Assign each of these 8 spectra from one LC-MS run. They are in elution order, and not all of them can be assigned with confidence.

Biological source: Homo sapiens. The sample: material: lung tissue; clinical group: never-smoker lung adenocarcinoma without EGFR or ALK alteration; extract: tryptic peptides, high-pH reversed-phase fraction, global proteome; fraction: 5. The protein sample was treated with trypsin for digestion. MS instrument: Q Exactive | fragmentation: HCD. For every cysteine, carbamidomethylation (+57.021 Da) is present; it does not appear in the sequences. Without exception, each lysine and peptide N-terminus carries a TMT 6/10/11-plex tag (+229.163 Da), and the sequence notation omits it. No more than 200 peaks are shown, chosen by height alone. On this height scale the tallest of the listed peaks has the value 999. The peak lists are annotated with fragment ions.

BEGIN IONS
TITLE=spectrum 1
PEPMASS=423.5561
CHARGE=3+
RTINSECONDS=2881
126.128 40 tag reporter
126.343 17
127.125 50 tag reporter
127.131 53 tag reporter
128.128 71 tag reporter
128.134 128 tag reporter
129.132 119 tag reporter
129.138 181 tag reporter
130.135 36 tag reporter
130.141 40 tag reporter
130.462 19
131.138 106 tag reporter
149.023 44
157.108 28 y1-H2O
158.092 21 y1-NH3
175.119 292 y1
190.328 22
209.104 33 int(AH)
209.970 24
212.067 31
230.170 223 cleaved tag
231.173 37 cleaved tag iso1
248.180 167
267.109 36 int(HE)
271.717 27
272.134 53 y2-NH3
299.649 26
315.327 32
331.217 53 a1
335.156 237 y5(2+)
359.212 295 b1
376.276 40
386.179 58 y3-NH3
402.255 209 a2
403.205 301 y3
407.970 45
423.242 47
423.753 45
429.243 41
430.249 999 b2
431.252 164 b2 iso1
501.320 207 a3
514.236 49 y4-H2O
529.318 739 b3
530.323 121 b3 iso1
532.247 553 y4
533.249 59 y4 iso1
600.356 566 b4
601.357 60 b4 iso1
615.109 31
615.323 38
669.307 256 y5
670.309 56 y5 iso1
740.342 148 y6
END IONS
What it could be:
* EAVAHENNR: firm, 99%
Mods: only the fixed ones | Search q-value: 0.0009 | From protein: Gamma-soluble NSF attachment protein (NAPG, Q99747) | Residues: 61-69 | Organism: Homo sapiens | Precursor neutral mass: 1267.646 Da | Order not fixed by the main ion series: none

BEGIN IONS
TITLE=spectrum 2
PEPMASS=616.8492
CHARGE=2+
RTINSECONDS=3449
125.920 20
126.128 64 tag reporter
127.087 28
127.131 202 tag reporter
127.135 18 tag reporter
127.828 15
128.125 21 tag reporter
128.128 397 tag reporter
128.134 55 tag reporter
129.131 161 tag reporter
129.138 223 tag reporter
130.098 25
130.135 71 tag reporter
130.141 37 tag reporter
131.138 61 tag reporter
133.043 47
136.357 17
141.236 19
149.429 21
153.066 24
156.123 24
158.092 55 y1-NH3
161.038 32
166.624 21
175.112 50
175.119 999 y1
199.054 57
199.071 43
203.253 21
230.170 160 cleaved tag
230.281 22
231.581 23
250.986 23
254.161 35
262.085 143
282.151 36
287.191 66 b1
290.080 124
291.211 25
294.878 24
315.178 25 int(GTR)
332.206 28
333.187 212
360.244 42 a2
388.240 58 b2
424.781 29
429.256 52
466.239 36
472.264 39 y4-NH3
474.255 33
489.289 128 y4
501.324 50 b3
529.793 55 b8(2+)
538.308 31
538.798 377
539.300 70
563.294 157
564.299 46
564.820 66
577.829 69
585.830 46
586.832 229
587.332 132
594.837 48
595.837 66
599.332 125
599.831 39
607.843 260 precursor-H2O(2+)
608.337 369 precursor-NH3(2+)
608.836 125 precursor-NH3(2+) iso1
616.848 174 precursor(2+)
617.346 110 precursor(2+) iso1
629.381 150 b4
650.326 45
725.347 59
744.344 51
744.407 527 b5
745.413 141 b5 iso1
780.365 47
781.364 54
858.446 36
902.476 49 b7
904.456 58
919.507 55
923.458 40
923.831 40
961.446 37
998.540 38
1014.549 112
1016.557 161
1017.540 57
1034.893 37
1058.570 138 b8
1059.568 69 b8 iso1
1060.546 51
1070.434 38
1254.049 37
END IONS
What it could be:
* GTLQDGTRR: good, 95%
Mods: only the fixed ones | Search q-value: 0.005 | Precursor neutral mass: 1231.684 Da | Order not fixed by the main ion series: G6-T7

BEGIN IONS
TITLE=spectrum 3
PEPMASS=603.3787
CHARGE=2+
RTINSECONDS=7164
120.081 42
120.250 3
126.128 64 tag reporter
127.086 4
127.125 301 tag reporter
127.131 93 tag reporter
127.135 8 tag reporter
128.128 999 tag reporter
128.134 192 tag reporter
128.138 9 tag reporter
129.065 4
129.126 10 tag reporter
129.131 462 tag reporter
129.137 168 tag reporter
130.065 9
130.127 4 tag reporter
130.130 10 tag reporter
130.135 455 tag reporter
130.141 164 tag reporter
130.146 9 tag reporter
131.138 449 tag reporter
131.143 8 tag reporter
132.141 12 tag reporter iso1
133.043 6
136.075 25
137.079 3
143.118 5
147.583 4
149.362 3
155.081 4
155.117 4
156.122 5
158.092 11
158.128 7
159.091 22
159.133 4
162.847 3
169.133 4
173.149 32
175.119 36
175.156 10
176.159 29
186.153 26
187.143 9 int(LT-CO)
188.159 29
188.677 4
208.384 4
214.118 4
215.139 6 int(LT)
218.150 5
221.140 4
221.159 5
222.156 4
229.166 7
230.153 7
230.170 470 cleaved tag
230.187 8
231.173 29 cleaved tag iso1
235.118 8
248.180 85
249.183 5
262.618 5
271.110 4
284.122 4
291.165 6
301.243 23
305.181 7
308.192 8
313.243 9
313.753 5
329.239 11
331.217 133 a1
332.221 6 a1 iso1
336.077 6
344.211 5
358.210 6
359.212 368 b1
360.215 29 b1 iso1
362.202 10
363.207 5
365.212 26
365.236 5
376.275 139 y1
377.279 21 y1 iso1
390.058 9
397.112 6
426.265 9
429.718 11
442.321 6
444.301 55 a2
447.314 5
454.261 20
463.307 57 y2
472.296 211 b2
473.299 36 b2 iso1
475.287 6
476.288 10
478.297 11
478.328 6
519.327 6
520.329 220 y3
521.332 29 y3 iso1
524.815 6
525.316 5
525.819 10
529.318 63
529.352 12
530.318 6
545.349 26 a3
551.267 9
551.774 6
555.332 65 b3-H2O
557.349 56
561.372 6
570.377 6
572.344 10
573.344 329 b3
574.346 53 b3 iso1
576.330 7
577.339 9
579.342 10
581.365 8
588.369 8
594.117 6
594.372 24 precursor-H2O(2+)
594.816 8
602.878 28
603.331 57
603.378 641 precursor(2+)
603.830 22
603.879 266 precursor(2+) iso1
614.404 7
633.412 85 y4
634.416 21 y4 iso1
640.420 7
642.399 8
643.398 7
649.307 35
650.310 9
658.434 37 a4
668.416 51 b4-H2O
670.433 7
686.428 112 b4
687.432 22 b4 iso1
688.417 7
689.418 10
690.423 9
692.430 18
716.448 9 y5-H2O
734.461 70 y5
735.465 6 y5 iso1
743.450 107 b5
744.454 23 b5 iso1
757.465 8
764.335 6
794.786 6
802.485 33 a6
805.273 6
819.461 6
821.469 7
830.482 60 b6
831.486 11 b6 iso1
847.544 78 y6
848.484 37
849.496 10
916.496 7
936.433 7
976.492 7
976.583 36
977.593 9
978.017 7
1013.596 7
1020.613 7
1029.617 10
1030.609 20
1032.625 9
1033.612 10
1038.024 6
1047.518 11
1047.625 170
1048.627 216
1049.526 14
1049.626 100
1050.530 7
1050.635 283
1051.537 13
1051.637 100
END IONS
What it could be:
* ELTLGSK: tentative, 60%
* ELTIGSK: speculative, 35%
These differ only by I and L, which have the same mass.
Precursor neutral mass: 1204.743 Da
Apparently also in the isolation window: VLDLSCNR/2 at m/z 603.33, with y1 175.119, b2 442.321, b3 557.349, y5 649.307, b4 670.433, b5 757.465, y6 764.335

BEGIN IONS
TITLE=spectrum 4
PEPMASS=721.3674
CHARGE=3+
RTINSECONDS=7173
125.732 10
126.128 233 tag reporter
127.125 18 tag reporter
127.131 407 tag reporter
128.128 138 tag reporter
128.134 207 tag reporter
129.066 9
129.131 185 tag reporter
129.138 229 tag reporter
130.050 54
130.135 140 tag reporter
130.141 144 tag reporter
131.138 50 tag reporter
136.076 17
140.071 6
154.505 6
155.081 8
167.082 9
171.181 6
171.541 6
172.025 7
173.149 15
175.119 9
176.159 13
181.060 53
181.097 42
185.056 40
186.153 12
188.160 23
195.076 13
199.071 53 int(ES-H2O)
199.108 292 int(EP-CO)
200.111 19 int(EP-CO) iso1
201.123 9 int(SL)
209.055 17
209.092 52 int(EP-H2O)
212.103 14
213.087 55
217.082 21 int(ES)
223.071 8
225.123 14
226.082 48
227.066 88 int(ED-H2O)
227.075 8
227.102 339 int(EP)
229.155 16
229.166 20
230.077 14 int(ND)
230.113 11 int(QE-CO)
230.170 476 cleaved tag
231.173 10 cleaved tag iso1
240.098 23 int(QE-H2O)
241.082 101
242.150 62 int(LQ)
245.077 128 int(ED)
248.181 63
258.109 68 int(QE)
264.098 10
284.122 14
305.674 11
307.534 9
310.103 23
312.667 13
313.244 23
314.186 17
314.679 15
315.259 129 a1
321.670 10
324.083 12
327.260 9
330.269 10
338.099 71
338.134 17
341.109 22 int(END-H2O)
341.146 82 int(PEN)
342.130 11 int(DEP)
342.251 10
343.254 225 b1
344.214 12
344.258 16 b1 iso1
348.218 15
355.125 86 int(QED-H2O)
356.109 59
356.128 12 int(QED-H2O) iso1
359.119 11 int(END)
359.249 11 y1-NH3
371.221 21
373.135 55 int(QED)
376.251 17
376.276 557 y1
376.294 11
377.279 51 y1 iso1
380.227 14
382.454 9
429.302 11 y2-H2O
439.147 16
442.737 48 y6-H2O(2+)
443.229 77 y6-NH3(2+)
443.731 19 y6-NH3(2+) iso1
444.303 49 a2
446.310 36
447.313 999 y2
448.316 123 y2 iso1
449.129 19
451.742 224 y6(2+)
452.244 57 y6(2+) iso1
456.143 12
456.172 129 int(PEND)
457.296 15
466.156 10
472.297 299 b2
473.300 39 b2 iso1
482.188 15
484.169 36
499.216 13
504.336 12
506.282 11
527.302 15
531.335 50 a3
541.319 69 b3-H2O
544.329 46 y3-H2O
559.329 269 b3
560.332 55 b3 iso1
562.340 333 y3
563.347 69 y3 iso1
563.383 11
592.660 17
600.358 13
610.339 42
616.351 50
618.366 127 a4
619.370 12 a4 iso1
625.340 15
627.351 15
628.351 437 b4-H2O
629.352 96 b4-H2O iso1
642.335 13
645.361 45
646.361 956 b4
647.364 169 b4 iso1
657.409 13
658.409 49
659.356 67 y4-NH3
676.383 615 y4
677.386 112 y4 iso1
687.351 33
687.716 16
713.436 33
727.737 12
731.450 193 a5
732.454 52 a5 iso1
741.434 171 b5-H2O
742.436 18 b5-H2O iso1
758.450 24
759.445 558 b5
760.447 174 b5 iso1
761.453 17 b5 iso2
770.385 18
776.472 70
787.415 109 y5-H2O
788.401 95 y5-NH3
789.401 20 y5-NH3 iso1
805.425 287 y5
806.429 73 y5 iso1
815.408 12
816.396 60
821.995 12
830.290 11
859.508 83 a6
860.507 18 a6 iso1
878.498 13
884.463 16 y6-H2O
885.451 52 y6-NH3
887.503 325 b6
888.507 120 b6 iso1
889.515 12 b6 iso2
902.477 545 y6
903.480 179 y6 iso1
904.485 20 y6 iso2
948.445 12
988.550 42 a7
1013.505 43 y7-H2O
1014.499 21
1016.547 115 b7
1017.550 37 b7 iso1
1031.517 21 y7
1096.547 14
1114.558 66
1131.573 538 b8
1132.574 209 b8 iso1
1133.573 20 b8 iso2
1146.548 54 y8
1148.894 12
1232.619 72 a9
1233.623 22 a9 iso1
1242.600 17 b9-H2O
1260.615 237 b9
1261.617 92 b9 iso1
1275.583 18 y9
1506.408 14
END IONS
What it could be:
* IESSLQEDEPENDAK: firm, 99%
Mods: only the fixed ones | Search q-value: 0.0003 | From protein: Complex I assembly factor TIMMDC1, mitochondrial (TIMMDC1, Q9NPL8) | Residues: 250-264 | Organism: Homo sapiens | Precursor neutral mass: 2161.080 Da | Order not fixed by the main ion series: none

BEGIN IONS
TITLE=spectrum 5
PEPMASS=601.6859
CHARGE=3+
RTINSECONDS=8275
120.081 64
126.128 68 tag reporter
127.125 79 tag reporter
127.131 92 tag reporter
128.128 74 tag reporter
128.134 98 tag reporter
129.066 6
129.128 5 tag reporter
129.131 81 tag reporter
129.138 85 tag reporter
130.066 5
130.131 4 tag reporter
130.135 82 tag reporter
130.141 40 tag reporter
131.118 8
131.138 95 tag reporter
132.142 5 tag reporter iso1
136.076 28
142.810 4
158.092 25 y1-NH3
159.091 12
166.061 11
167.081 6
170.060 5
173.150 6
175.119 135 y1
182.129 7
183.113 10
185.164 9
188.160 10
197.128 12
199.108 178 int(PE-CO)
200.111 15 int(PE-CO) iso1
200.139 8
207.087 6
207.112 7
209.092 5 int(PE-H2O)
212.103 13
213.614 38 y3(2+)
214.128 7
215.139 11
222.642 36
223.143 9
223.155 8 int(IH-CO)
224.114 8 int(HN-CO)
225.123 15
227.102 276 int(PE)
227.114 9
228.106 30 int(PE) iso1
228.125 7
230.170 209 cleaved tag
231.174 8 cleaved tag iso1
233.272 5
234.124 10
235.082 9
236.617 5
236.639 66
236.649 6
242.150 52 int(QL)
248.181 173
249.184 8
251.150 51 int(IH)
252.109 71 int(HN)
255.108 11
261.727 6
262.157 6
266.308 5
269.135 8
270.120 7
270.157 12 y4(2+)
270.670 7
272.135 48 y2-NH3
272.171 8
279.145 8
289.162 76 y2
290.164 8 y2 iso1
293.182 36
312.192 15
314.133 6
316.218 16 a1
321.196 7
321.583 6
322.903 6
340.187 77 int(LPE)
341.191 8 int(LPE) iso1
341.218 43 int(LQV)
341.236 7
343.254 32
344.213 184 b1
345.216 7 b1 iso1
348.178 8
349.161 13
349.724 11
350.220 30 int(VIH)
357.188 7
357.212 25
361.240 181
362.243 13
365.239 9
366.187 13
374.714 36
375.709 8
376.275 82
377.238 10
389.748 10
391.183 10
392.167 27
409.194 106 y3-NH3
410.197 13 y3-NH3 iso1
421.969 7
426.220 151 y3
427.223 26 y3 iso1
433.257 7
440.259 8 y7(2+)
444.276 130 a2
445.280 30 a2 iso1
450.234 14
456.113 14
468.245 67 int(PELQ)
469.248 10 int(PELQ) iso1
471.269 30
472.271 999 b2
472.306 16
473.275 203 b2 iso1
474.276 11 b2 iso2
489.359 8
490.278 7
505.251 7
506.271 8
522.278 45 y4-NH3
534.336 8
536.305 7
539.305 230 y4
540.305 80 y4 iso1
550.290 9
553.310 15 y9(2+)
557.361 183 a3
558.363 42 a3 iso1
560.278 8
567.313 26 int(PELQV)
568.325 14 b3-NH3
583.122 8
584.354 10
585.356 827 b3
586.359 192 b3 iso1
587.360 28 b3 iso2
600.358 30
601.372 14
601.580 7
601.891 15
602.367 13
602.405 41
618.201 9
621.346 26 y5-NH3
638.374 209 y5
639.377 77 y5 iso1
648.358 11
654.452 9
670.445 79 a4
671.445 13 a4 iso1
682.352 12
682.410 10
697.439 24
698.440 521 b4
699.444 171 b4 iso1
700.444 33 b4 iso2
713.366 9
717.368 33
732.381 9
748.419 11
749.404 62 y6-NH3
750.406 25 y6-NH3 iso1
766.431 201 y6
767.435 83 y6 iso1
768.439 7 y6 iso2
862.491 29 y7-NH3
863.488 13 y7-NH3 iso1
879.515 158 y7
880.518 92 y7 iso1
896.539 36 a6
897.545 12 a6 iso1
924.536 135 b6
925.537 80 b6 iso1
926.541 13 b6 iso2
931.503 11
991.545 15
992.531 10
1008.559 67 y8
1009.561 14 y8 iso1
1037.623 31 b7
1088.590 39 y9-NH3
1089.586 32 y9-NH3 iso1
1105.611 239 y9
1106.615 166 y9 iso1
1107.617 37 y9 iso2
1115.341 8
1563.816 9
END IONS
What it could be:
* NQLLPELQVIHNR: firm, 99%
Mods: only the fixed ones | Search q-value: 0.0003 | From protein: Importin-11 (IPO11, Q9UI26) | Residues: 476-488 | Organism: Homo sapiens | Precursor neutral mass: 1802.036 Da | Order not fixed by the main ion series: none

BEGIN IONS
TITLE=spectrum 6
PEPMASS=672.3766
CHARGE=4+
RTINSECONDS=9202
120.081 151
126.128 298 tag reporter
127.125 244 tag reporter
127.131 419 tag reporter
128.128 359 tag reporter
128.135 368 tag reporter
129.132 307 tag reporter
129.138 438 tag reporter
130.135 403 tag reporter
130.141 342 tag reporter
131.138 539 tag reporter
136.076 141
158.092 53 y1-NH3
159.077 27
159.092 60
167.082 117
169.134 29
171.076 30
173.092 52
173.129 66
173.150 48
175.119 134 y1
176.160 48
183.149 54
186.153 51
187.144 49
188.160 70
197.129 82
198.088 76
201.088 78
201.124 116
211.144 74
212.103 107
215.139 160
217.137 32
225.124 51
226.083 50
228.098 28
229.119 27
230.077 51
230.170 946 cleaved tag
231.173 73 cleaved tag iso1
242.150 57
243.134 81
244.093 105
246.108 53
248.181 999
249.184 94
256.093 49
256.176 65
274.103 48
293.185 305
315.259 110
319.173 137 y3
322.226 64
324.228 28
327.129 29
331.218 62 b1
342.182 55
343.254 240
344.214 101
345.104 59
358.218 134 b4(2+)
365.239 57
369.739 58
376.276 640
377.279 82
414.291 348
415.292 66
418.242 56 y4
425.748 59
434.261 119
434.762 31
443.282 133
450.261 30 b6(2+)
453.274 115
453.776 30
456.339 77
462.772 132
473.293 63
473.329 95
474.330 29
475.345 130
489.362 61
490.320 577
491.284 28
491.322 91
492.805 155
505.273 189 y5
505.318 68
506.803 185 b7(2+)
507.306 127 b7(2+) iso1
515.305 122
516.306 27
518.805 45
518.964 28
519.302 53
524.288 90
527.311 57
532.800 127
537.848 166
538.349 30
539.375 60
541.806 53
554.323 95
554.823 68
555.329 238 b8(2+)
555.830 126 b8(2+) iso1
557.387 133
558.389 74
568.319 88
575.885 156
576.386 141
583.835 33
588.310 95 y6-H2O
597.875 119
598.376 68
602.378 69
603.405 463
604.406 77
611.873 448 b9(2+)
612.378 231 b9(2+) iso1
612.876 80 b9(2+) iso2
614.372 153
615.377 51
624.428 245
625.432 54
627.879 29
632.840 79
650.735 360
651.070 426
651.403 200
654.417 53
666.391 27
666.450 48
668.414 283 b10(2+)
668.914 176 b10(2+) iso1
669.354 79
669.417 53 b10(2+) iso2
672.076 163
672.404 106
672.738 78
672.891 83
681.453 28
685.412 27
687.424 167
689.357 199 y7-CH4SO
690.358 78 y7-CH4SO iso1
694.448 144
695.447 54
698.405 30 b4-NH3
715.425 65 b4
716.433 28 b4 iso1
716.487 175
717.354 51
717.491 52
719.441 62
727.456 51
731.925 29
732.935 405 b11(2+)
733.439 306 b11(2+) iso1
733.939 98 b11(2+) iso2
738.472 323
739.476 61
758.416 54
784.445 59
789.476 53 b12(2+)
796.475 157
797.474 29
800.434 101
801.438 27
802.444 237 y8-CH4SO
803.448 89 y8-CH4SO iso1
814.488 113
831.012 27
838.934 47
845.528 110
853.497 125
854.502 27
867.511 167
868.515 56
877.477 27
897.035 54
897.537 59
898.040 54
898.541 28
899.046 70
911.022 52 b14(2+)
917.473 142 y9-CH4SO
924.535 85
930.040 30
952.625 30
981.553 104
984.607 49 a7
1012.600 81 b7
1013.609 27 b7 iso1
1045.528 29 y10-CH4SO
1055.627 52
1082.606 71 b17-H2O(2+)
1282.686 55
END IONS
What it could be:
* TLRDPSLPLLELQDIM[Oxidation]TSVSGR: good, 90%
Mods: oxidation on M16 | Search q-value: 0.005 | From protein: Acetyl-CoA carboxylase 1 (ACACA, Q13085) | Residues: 888-909 | Organism: Homo sapiens | Precursor neutral mass: 2685.477 Da | Order not fixed by the main ion series: L2-D4, P5-S6, Q13-D14, I15-T17, S20-G21

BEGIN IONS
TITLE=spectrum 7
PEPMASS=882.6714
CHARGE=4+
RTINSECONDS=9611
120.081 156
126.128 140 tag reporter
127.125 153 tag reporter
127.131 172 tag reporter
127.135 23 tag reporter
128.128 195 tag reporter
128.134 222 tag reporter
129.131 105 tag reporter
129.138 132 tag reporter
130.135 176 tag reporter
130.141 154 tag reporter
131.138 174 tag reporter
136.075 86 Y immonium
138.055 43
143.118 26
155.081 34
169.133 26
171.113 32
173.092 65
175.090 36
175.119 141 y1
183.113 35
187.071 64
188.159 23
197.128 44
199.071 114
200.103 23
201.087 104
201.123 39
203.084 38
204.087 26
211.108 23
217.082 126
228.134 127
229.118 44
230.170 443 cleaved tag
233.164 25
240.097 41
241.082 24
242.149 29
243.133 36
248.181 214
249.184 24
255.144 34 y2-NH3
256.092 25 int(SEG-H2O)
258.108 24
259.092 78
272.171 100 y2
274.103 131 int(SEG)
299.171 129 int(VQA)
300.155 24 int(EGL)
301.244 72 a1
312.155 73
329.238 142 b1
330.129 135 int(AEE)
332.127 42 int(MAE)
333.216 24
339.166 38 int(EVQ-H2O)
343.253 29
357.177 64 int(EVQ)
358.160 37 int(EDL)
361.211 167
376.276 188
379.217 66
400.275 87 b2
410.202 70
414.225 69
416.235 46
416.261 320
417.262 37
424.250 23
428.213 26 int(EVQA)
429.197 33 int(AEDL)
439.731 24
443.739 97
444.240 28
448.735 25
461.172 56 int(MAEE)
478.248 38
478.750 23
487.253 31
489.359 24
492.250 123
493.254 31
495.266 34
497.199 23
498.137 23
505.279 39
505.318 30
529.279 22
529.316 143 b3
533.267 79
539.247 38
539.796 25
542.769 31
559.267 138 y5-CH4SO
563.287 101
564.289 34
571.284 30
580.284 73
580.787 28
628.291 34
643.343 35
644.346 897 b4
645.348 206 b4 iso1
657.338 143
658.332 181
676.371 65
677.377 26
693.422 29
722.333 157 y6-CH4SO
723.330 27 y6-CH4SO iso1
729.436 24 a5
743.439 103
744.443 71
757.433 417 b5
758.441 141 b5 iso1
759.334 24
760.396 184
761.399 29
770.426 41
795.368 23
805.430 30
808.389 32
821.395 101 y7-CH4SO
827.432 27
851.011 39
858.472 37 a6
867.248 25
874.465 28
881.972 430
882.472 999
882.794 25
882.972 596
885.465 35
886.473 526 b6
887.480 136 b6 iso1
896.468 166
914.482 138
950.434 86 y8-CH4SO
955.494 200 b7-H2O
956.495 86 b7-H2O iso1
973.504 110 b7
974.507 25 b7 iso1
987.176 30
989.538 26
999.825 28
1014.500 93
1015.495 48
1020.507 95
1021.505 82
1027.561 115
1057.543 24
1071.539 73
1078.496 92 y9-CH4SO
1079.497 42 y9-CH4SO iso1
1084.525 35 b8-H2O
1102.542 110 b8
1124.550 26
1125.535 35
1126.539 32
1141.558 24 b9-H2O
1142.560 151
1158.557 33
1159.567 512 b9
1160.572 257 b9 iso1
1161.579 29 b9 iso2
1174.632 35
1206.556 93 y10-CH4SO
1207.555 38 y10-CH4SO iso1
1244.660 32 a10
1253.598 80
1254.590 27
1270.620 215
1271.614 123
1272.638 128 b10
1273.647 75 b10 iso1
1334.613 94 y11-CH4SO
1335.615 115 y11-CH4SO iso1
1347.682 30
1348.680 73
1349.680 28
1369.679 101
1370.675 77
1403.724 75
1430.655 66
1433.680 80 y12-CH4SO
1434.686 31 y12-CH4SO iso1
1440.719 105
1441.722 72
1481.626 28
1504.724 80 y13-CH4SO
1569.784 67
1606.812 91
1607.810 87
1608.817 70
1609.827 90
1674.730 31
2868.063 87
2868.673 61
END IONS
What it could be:
* VAEDLESEGLMAEEVQAVQQQEVYGM[Oxidation]M[Oxidation]PR: tentative, 55%
* VAEDLESEGLM[Oxidation]AEEVQAVQQQEVYGM[Oxidation]MPR: speculative, 20%
* VAEDLESEGLM[Oxidation]AEEVQAVQQQEVYGMM[Oxidation]PR: speculative, 15%
The doubt is over which residue is modified.
From protein: Spectrin alpha chain, non-erythrocytic 1 (SPTAN1, Q13813) | Residues: 1153-1181 | Organism: Homo sapiens | Precursor neutral mass: 3526.656 Da

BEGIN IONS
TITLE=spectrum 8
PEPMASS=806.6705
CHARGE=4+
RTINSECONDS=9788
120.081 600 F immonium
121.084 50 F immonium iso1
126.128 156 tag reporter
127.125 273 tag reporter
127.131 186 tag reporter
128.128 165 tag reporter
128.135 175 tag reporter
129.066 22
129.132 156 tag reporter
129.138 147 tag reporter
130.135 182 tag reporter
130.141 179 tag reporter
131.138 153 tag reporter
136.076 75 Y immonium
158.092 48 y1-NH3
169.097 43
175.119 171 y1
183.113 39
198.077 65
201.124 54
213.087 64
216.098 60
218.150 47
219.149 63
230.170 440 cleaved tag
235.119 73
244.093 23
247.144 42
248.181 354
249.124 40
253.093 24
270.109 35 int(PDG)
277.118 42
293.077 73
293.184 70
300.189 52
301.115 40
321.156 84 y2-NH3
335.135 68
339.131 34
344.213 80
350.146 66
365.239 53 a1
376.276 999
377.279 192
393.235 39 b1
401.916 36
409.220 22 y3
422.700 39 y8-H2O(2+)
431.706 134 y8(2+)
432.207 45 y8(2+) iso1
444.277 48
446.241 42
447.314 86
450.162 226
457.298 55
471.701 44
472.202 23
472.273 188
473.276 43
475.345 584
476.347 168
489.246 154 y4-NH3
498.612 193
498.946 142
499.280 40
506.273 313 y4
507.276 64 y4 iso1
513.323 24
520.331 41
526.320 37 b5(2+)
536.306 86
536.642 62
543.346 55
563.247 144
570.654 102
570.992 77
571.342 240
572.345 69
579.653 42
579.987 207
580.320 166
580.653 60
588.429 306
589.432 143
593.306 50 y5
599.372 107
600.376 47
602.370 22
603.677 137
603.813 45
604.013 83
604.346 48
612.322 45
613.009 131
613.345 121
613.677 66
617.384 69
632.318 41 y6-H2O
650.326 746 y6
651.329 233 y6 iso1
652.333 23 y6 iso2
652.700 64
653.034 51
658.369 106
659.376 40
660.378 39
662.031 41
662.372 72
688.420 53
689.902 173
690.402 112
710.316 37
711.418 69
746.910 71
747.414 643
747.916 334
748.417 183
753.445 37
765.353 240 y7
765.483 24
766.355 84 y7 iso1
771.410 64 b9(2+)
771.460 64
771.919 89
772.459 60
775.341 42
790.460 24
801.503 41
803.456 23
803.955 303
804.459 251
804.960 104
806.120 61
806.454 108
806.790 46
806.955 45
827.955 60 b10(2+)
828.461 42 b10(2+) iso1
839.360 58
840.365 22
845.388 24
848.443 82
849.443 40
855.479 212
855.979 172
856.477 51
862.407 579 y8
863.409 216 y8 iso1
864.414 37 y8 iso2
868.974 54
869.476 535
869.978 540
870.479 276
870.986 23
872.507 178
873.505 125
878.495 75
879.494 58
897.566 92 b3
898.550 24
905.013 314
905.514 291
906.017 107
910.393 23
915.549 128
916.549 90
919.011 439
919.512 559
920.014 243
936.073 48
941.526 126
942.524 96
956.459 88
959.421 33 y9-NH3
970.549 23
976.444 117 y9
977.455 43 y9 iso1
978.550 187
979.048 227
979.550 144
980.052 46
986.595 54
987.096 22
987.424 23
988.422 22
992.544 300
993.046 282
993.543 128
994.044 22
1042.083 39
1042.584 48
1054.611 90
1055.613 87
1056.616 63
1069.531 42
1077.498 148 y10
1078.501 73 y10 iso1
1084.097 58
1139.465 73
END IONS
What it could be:
* YFKPGMPFDLM[Oxidation]VFVTNPDGSPAYR: fair, 80%
* YFKPGM[Oxidation]PFDLMVFVTNPDGSPAYR: speculative, 5%
The doubt is over which residue is modified.
From protein: Complement C3 (C3, P01024) | Residues: 363-386 | Organism: Homo sapiens | Precursor neutral mass: 3222.653 Da